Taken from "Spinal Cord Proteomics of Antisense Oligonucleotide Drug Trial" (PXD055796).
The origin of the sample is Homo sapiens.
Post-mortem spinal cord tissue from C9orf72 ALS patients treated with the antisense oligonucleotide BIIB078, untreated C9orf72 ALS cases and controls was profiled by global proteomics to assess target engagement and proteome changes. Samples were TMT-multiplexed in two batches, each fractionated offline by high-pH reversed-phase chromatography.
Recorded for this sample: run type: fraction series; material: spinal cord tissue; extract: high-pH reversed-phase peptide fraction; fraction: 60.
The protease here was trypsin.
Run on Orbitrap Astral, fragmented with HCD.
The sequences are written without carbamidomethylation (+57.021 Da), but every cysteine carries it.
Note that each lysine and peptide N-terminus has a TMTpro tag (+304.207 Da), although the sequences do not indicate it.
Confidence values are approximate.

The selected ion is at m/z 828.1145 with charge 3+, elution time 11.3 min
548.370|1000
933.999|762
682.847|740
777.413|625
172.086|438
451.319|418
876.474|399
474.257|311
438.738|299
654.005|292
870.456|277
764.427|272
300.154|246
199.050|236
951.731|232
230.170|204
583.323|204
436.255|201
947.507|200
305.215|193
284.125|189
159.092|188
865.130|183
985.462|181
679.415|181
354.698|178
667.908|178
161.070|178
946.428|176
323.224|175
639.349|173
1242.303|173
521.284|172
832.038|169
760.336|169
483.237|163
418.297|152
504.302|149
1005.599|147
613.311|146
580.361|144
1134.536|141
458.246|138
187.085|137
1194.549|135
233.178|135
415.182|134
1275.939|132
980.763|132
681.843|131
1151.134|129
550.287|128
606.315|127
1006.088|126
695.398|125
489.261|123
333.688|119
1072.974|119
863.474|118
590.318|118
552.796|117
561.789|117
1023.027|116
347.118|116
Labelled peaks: 451.319 y1+ +K, 548.370 y2+ +P, 679.415 y3+ +M, 521.284 b2+ +ES, 777.413 b4+ +QQ, 876.474 b5+ +V, 947.507 b6+ +A, 300.154 internal ALD, 415.182 internal LDGE, 305.215 whole tag
Rank 1: ESQQVALDGELLDTMPK
Match probability: 0.90
Chemical formula: C95[13C]14H182N22[15N]4O36S
Theoretical neutral mass: 2481.3282 Da
Backbone bonds with an ion: 7 of 16
Measured neutral mass: 2481.322 Da
Residues whose order the peaks leave open: E1-S2, L7-T14